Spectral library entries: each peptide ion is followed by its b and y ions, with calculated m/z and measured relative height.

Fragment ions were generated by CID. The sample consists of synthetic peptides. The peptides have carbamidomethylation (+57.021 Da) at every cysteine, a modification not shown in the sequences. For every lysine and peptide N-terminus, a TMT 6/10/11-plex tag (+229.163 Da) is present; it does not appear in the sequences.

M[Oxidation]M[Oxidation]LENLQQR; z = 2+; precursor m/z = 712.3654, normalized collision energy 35
303.178, 71 "y2"
377.206, 161 "b1"
431.236, 107 "y3"
524.241, 71 "b2"
544.320, 107 "y4"
637.325, 285 "b3"
658.363, 999 "y5"
766.368, 392 "b4"
787.406, 232 "y6"
880.411, 143 "b5"
900.490, 178 "y7"
993.495, 303 "b6"
1047.525, 214 "y8"
1121.553, 232 "b7"
1249.612, 143 "b8"

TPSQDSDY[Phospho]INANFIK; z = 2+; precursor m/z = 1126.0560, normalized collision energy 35
331.218, 130 "b1"
376.276, 340 "y1"
428.271, 60 "b2"
489.360, 180 "y2"
515.303, 70 "b3"
636.428, 190 "y3"
643.361, 100 "b4"
750.471, 200 "y4"
758.388, 999 "b5"
804.879, 20 "y11++"
821.508, 190 "y5"
845.420, 70 "b6"
868.908, 20 "y12++"
912.424, 30 "y13++"
935.551, 330 "y6"
960.447, 649 "b7"
1048.635, 290 "y7"
1203.477, 100 "b8"
1291.665, 500 "y8"
1316.561, 120 "b9"
1406.692, 70 "y9"
1430.604, 80 "b10"
1493.724, 799 "y10"
1501.641, 130 "b11"
1608.751, 120 "y11"
1615.684, 100 "b12"
1762.752, 100 "b13"
1823.841, 130 "y13"
1875.836, 240 "b14"
1920.894, 320 "y14"

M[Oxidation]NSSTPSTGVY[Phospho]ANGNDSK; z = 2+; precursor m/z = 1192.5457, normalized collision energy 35
376.276, 70 "y1"
377.206, 40 "b1"
463.308, 999 "y2"
491.249, 40 "b2"
578.335, 190 "y3"
638.792, 20 "y9++"
665.313, 230 "b4"
667.303, 10 "y10++"
692.378, 70 "y4"
717.827, 50 "y11++"
749.399, 360 "y5"
766.360, 649 "b5"
809.869, 50 "y13++"
863.442, 270 "y6"
934.479, 310 "y7"
947.425, 30 "y16++"
950.445, 140 "b7"
1004.447, 30 "y17++"
1051.493, 320 "b8"
1108.514, 50 "b9"
1177.509, 140 "y8"
1207.583, 120 "b10"
1276.577, 30 "y9"
1333.599, 300 "y10"
1434.646, 110 "y11"
1450.612, 60 "b11"
1521.678, 370 "y12"
1618.731, 989 "y13"
1635.692, 70 "b13"
1692.714, 50 "b14"
1719.779, 100 "y14"
1806.811, 120 "y15"
1893.843, 30 "y16"
1921.784, 420 "b16"

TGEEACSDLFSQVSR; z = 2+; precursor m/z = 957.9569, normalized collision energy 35
331.218, 50 "b1"
361.219, 20 "y3"
388.239, 40 "b2"
489.278, 90 "y4"
517.282, 210 "b3"
576.310, 80 "y5"
646.325, 260 "b4"
717.362, 150 "b5"
723.378, 80 "y6"
792.852, 10 "y14++"
836.462, 999 "y7"
877.392, 110 "b6"
951.489, 10 "y8"
964.424, 30 "b7"
1038.521, 100 "y9"
1079.451, 929 "b8"
1192.535, 170 "b9"
1198.552, 130 "y10"
1269.589, 260 "y11"
1339.604, 160 "b10"
1398.632, 190 "y12"
1426.636, 60 "b11"
1527.674, 30 "y13"
1554.694, 60 "b12"
1584.696, 170 "y14"
1653.763, 50 "b13"
1740.795, 70 "b14"

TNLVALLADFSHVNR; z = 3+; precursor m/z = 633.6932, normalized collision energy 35
263.148, 70 "y4++"
289.162, 100 "y2"
306.664, 50 "y5++"
380.198, 120 "y6++"
388.230, 180 "y3"
437.712, 100 "y7++"
445.261, 50 "b2"
473.230, 160 "y8++"
525.289, 280 "y4"
529.773, 120 "y9++"
558.345, 350 "b3"
586.315, 120 "y10++"
612.321, 410 "y5"
621.833, 90 "y11++"
657.413, 310 "b4"
727.909, 50 "y13++"
728.450, 999 "b5"
756.425, 140 "b12++"
759.390, 340 "y6"
805.959, 170 "b13++"
841.534, 839 "b6"
862.980, 170 "b14++"
874.417, 589 "y7"
945.454, 729 "y8"
954.619, 110 "b7"
1025.656, 50 "b8"
1058.538, 200 "y9"
1140.683, 120 "b9"
1171.622, 30 "y10"
1242.659, 40 "y11"
1287.751, 10 "b10"
1374.783, 30 "b11"

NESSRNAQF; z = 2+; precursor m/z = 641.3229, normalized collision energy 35
294.145, 20 "y2"
344.213, 110 "b1"
402.214, 150 "b5++"
459.236, 190 "b6++"
473.256, 240 "b2"
494.754, 110 "b7++"
558.783, 999 "b8++"
560.288, 140 "b3"
635.326, 20 "y5"
647.320, 80 "b4"
722.358, 50 "y6"
803.421, 40 "b5"
809.390, 290 "y7"
917.464, 20 "b6"
938.433, 110 "y8"
988.501, 40 "b7"
1116.560, 10 "b8"

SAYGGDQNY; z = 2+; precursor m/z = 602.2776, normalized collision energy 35
182.081, 86 "y1"
296.124, 379 "y2"
317.202, 52 "b1"
388.239, 431 "b2"
424.183, 86 "y3"
539.210, 86 "y4"
551.303, 947 "b3"
608.324, 258 "b4"
653.253, 344 "y6"
665.346, 276 "b5"
780.373, 465 "b6"
816.316, 207 "y7"
887.353, 17 "y8"
908.431, 999 "b7"
1022.474, 413 "b8"

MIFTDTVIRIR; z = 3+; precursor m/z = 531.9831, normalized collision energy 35
175.119, 60 "y1"
279.198, 20 "y4++"
288.203, 30 "y2"
328.732, 30 "y5++"
361.211, 60 "b1"
379.256, 999 "y6++"
436.769, 30 "y7++"
444.304, 20 "y3"
474.295, 130 "b2"
487.293, 20 "y8++"
557.388, 70 "y4"
560.827, 40 "y9++"
617.369, 70 "y10++"
621.363, 100 "b3"
653.873, 260 "b9++"
656.457, 20 "y5"
710.415, 150 "b10++"
722.411, 50 "b4"
757.504, 30 "y6"
837.438, 500 "b5"
938.485, 40 "b6"
1037.554, 10 "b7"

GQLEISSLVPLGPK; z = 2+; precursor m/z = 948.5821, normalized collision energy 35
376.276, 80 "y1"
415.250, 70 "b2"
473.328, 180 "y2"
528.334, 60 "b3"
530.350, 350 "y3"
643.434, 50 "y4"
657.377, 350 "b4"
740.487, 999 "y5"
741.461, 310 "y12++"
770.461, 190 "b5"
839.555, 190 "y6"
857.493, 120 "b6"
944.525, 10 "b7"
952.639, 40 "y7"
1039.671, 310 "y8"
1057.609, 360 "b8"
1126.703, 150 "y9"
1156.677, 729 "b9"
1239.787, 80 "y10"
1253.730, 10 "b10"
1366.814, 80 "b11"
1368.830, 40 "y11"
1423.836, 40 "b12"
1481.914, 20 "y12"

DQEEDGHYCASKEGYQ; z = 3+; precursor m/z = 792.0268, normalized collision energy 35
310.140, 38 "y2"
345.197, 96 "b1"
473.256, 38 "b2"
496.204, 19 "y4"
520.728, 903 "b7++"
586.284, 38 "y8++"
602.298, 615 "b3"
667.816, 250 "y9++"
682.275, 673 "b9++"
717.793, 288 "b10++"
731.341, 211 "b4"
736.346, 115 "y10++"
761.309, 96 "b11++"
764.856, 787 "y11++"
822.370, 77 "y12++"
846.368, 999 "b5"
853.462, 173 "y5"
886.891, 58 "y13++"
903.389, 557 "b6"
939.938, 154 "b12++"
940.494, 634 "y6"
1004.460, 96 "b13++"
1011.531, 423 "y7"
1015.442, 58 "y15++"
1032.970, 154 "b14++"
1040.448, 307 "b7"
1114.502, 173 "b15++"
1171.562, 538 "y8"
1203.512, 38 "b8"
1334.625, 269 "y9"

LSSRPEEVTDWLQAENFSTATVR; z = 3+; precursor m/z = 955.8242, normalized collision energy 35
337.213, 10 "b4++"
343.254, 20 "b1"
375.235, 10 "y3"
446.272, 20 "y4"
450.261, 50 "b6++"
514.782, 60 "b7++"
517.318, 10 "b3"
547.320, 40 "y5"
564.317, 30 "b8++"
614.840, 60 "b9++"
634.352, 90 "y6"
672.354, 999 "b10++"
765.393, 260 "b11++"
770.472, 20 "b5"
781.420, 70 "y7"
821.936, 180 "b12++"
869.923, 50 "y15++"
885.965, 420 "b13++"
895.463, 160 "y8"
899.515, 20 "b6"
919.458, 90 "y16++"
921.483, 170 "b14++"
986.005, 150 "b15++"
1024.506, 150 "y9"
1028.557, 30 "b7"
1043.026, 80 "b16++"
1095.543, 250 "y10"
1116.560, 80 "b17++"
1127.626, 10 "b8"
1160.076, 20 "b18++"
1210.600, 20 "b19++"
1223.601, 160 "y11"
1228.673, 20 "b9"
1246.119, 50 "b20++"
1262.109, 80 "y22++"
1296.643, 30 "b21++"
1336.686, 60 "y12"
1343.700, 60 "b10"
1346.177, 60 "b22++"
1522.765, 290 "y13"
1529.780, 10 "b11"
1637.792, 10 "y14"
1642.864, 40 "b12"
1966.950, 10 "y17"